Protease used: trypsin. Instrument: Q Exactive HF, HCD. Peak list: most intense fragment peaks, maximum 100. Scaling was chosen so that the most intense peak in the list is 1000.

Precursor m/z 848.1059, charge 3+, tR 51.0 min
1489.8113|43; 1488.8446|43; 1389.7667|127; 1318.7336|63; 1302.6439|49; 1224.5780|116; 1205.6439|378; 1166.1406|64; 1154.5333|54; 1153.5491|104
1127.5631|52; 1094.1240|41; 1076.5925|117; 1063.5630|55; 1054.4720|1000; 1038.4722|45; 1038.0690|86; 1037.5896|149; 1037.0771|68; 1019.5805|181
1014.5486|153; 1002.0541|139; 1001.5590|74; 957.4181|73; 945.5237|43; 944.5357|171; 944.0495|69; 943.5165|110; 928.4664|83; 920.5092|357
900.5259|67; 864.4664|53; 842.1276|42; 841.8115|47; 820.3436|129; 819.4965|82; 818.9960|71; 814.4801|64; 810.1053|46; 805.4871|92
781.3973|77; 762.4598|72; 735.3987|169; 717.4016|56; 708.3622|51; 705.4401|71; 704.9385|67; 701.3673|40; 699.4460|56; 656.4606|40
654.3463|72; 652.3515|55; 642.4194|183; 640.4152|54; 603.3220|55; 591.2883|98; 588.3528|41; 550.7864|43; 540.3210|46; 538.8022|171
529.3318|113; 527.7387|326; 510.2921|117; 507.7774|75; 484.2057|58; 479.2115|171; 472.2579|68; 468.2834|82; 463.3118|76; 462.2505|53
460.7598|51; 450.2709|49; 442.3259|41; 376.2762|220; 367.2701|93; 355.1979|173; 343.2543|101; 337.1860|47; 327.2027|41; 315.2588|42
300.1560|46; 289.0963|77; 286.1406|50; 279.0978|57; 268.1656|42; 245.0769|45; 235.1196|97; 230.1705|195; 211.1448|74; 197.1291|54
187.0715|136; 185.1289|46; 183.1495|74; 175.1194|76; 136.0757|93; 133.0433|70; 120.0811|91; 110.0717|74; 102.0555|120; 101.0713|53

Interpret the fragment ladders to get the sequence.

The precursor's neutral mass is 2541.296 Da, given m/z 848.1059 and charge 3+.

Reading the y ions from the C-terminus, with water plus a proton (19.018) as the start:
y1 175.1194: +156.1016 = R
y3 462.2505: +287.1311 = a gap consistent with M + R, or T + W
y4 591.2883: +129.0378 = E
y? 957.4181: +366.1298 = an unassigned stretch
y? 1054.4720: +97.0539 = P
y? 1153.5491: +99.0771 = V
y? 1224.5780: +71.0289 = A
Last y ion to whole peptide (MH+): 1317.73 = an unassigned stretch

b ladder as read from the N-terminus, with a proton (1.007) as the base:
b1 343.2543: +342.2470 = L/I with the terminal +229.16
b2 529.3318: +186.0775 = W
b3 642.4194: +113.0876 = L/I
b4 805.4871: +163.0677 = Y
b5 920.5092: +115.0221 = D
b6 1019.5805: +99.0713 = V
b7 1076.5925: +57.0120 = G
b8 1205.6439: +129.0514 = E
b9 1318.7336: +113.0897 = L/I
b10 1389.7667: +71.0331 = A
b11 1488.8446: +99.0779 = V

These singly charged ions give only part of the sequence: (+229.16)-LWLYDVGELAVP[gap 366.1298]E[gap 287.1311]R. L stands for leucine or isoleucine, which have the same mass.

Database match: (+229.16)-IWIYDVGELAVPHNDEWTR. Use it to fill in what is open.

HND weighs 366.129, for the gap of 366.1298.
WT weighs 287.127, for the gap of 287.1311.
Peptide mass: 2541.286 Da (calculated).

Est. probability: 99%
Peak assignments:
Imm-E 102.0555
Imm-H 110.0717
Imm-Y 136.0757
y1 175.1194
internal-LA 185.1289
internal-GE 187.0715
internal-VP 197.1291
tag ion 230.1705
internal-PH 235.1196
internal-DE 245.0769
internal-AVP 268.1656
internal-YD 279.0978
internal-VGE 286.1406
internal-GEL 300.1560
a1 315.2588
b1 343.2543
y3 462.2505
y7++ 479.2115
y8++ 527.7387
b2 529.3318
y4 591.2883
b3 642.4194
b4 805.4871
b5 920.5092
y7 957.4181
b6-H2O 1001.5590
b6 1019.5805
y8 1054.4720
b7 1076.5925
y9 1153.5491
b8 1205.6439
y10 1224.5780
b9 1318.7336
b10 1389.7667
b11 1488.8446